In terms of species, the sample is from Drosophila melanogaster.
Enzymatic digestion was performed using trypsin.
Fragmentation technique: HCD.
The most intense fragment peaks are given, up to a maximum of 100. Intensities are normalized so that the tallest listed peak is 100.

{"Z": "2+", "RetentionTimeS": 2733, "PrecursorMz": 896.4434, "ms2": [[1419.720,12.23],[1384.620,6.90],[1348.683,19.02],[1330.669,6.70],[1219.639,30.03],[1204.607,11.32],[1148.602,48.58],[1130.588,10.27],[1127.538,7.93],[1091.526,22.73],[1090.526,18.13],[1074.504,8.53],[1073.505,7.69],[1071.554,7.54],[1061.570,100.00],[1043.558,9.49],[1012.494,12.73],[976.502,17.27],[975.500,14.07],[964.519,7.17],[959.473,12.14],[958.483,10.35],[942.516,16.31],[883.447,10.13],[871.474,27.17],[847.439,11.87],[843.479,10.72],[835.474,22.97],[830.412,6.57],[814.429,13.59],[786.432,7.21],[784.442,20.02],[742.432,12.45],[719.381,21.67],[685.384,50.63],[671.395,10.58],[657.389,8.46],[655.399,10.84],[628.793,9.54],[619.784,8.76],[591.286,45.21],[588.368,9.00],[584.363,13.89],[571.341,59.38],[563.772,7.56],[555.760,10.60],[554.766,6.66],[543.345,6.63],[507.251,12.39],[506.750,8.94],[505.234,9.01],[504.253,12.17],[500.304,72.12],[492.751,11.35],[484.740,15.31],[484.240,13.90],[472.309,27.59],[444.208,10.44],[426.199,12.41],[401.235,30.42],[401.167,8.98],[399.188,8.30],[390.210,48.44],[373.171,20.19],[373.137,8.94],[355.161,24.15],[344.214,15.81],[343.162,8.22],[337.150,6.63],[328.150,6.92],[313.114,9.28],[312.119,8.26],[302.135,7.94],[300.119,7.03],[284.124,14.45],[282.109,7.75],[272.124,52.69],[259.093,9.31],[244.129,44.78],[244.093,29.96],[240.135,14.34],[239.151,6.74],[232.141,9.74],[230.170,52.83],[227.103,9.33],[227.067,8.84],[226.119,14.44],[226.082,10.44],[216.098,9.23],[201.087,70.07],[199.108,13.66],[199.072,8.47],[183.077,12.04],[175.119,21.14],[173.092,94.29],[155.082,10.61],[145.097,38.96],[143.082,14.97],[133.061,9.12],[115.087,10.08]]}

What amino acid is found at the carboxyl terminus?
Alanine, A.

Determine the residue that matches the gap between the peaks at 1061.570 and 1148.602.
The peaks are 87.032 apart, matching serine (S) with residue mass 87.032.

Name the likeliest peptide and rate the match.
TAAEAEASPEK(+229.16)AESTA
Match probability: 99%
Alternative assignments: nothing close

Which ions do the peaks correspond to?
1061.570 → y8
173.092 → b2
230.170 → intact tag
272.124 → int. AAE
1148.602 → y9
244.129 → b3
145.097 → a2
1219.639 → y10
871.474 → int. PEK(+229.16)AES
355.161 → b4-H2O
835.474 → y6
373.171 → b4
784.442 → int. PEK(+229.16)AE
1348.683 → y11
226.119 → b3-H2O
584.363 → int. PEK(+229.16)
426.199 → b5-H2O
1419.720 → y12
655.399 → int. PEK(+229.16)A
155.082 → b2-H2O
671.395 → int. SPEK(+229.16)
444.208 → b5
1130.588 → y9-H2O
1043.558 → y8-H2O
401.167 → int. AEAE
343.162 → int. AAEA
964.519 → y7
1330.669 → y11-H2O

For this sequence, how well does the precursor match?
Error in ppm: -0.8 (calculated m/z 896.4441).

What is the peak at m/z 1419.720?
Ion y12 is the peak at m/z 1419.720: the last 12 residues (AEASPEKAESTA), charge 1+.